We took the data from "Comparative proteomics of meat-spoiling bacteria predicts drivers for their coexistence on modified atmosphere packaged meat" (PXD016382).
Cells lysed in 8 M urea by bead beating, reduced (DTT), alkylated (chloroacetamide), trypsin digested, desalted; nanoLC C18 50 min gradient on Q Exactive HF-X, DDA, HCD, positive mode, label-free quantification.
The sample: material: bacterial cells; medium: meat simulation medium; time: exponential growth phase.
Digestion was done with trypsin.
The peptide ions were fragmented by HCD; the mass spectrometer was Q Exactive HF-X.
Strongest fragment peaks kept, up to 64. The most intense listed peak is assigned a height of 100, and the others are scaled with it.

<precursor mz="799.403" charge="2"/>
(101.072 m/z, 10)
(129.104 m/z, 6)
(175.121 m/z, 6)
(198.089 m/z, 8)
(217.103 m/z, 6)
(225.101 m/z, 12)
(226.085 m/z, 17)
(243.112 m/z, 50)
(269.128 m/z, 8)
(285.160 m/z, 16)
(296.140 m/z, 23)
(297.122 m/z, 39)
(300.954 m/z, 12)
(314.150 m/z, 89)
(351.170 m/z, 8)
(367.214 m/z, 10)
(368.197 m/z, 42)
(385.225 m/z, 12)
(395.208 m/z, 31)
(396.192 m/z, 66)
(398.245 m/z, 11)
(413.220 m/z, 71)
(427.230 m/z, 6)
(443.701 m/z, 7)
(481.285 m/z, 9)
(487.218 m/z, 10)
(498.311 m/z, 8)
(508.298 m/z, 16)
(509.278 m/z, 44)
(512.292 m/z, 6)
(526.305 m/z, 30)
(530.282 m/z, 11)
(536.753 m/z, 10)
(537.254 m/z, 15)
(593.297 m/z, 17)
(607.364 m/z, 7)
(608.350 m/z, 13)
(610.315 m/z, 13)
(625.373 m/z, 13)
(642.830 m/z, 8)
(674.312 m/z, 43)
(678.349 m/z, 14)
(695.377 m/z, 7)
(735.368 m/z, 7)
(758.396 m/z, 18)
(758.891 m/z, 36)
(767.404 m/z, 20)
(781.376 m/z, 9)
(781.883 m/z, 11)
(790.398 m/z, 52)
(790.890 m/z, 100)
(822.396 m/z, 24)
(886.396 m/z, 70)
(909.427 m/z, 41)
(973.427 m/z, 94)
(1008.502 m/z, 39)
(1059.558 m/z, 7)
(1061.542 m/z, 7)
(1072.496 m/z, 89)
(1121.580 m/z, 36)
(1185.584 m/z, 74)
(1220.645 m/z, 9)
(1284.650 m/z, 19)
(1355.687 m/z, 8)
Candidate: QNAVIVSPDHGGM[+15.9949]TR
Estimated probability: 99%
Mods: oxidation on M13; Calculated monoisotopic mass: 1596.7678 Da; Matched intensity: 86%; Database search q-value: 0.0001; Measured neutral mass: 1596.791 Da; Order not fixed by the main ion series: P8-D9, G11-T14
Marked peaks:
  101.072 a1
  175.121 y1
  225.101 b2-H2O
  226.085 b2-NH3
  243.112 b2
  285.160 internal NAV
  296.140 b3-H2O
  297.122 b3-NH3
  314.150 b3
  385.225 a4
  395.208 b4-H2O
  396.192 b4-NH3
  398.245 internal NAVI
  413.220 b4
  443.701 y8++
  487.218 y9++
  498.311 a5
  508.298 b5-H2O
  509.278 b5-NH3
  526.305 b5
  536.753 y10++
  537.254 y5
  593.297 y11++
  607.364 b6-H2O
  608.350 b6-NH3
  610.315 y6-CH4SO
  625.373 b6
  642.830 y12++
  674.312 y6
  678.349 y13++
  695.377 b7-NH3
  735.368 y14++
  767.404 parent-CH4SO++
  790.398 parent-H2O++
  790.890 parent-NH3++
  822.396 y8-CH4SO
  886.396 y8
  909.427 y9-CH4SO
  973.427 y9
  1008.502 y10-CH4SO
  1061.542 b10
  1072.496 y10
  1121.580 y11-CH4SO
  1185.584 y11
  1284.650 y12
  1355.687 y13